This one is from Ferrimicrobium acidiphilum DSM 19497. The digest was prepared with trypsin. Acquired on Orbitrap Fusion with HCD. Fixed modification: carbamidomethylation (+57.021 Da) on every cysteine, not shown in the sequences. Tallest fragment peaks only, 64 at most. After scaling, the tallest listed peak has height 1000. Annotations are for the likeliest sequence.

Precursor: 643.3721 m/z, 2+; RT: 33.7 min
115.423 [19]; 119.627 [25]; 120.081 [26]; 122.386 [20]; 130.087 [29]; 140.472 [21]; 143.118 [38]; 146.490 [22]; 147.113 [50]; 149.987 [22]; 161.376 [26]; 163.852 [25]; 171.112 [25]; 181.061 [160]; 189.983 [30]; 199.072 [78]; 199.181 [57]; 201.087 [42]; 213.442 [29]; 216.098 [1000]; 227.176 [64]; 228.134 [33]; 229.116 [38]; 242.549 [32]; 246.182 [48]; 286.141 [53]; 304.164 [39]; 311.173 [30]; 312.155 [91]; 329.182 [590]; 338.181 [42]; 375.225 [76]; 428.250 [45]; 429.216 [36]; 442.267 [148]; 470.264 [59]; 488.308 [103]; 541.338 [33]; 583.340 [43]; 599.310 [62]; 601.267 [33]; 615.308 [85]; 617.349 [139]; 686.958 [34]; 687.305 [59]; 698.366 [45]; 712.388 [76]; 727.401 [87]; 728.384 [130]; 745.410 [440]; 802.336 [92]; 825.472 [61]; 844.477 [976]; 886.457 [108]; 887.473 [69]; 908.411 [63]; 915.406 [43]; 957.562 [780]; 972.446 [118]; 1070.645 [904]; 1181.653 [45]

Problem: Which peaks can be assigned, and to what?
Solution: 147.113 y1, 246.182 y2, 375.225 y3, 488.308 y4, 617.349 y5, 745.410 y6, 844.477 y7, 957.562 y8, 1070.645 y9, 216.098 b2, 329.182 b3, 442.267 b4, 541.338 b5, 130.087 y1-NH3, 727.401 y6-H2O, 728.384 y6-NH3, 199.072 b2-NH3, 311.173 b3-H2O, 312.155 b3-NH3, 199.181 internal LL-CO, 227.176 internal LL, 228.134 internal VQ, 470.264 internal LVQE

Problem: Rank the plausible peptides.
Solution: SQLLVQELEVK
Reliability: high, 99%
Next best: -

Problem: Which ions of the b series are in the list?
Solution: b2, b3, b4 and b5.